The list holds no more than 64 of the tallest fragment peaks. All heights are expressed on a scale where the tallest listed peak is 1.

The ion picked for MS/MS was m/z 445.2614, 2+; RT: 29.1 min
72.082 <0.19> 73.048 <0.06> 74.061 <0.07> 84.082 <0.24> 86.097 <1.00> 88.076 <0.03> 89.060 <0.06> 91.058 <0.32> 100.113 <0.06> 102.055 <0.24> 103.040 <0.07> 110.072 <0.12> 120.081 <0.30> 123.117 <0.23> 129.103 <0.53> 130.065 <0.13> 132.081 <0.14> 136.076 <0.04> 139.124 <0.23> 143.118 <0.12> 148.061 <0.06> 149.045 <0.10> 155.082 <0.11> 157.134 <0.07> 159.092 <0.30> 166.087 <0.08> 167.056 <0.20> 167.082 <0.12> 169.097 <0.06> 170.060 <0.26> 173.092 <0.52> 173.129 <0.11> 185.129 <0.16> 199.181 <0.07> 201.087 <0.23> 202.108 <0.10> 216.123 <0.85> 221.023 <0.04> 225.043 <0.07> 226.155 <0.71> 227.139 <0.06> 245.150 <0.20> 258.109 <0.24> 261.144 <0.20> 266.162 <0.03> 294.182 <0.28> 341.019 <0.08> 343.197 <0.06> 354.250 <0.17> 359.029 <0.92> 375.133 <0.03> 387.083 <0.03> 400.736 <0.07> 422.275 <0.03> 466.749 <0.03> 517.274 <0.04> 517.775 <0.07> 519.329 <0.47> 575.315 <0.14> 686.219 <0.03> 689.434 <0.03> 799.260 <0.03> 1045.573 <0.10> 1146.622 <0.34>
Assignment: AEGLPKKF, firm
PTMs: none
Chemical formula: C42H68N10O11
Precursor mass error: +1.5 ppm
Matched intensity: 32%
Bonds covered: 6 of 7
Precursor neutral mass: 888.508 Da
Explained peaks:
72.082 <0.19> [unknown] 73.048 <0.06> [unknown] 74.061 <0.07> [unknown] 84.082 <0.24> [K-NH3 immonium] 86.097 <1.00> [L/I immonium] 88.076 <0.03> [unknown] 89.060 <0.06> [unknown] 91.058 <0.32> [unknown] 100.113 <0.06> [unknown] 102.055 <0.24> [E immonium] 103.040 <0.07> [unknown] 110.072 <0.12> [unknown] 120.081 <0.30> [F immonium] 123.117 <0.23> [unknown] 129.103 <0.53> [unknown] 130.065 <0.13> [unknown] 132.081 <0.14> [unknown] 136.076 <0.04> [unknown] 139.124 <0.23> [unknown] 143.118 <0.12> [unknown] 148.061 <0.06> [unknown] 149.045 <0.10> [unknown] 155.082 <0.11> [unknown] 157.134 <0.07> [unknown] 159.092 <0.30> [unknown] 166.087 <0.08> [y1] 167.056 <0.20> [unknown] 167.082 <0.12> [unknown] 169.097 <0.06> [unknown] 170.060 <0.26> [unknown] 173.092 <0.52> [a2] 173.129 <0.11> [unknown] 185.129 <0.16> [unknown] 199.181 <0.07> [unknown] 201.087 <0.23> [b2] 202.108 <0.10> [unknown] 216.123 <0.85> [unknown] 221.023 <0.04> [unknown] 225.043 <0.07> [unknown] 226.155 <0.71> [unknown] 227.139 <0.06> [unknown] 245.150 <0.20> [unknown] 258.109 <0.24> [b3] 261.144 <0.20> [unknown] 266.162 <0.03> [unknown] 294.182 <0.28> [y2] 341.019 <0.08> [unknown] 343.197 <0.06> [unknown] 354.250 <0.17> [internal PKK] 359.029 <0.92> [unknown] 375.133 <0.03> [unknown] 387.083 <0.03> [unknown] 400.736 <0.07> [y7-H2O^2+] 422.275 <0.03> [y3] 466.749 <0.03> [unknown] 517.274 <0.04> [unknown] 517.775 <0.07> [unknown] 519.329 <0.47> [y4] 575.315 <0.14> [unknown] 686.219 <0.03> [unknown] 689.434 <0.03> [y6] 799.260 <0.03> [unknown] 1045.573 <0.10> [unknown] 1146.622 <0.34> [unknown]

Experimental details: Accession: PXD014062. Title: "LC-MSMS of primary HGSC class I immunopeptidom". The sample under study is from Homo sapiens. Conditions of this sample: material: ovarian tumor tissue; clinical group: high-grade serous ovarian carcinoma; extract: MHC class I immunoprecipitated peptides (W6/32). The peptides under study were measured in the absence of a protease digestion step. The instrument used was Q Exactive HF.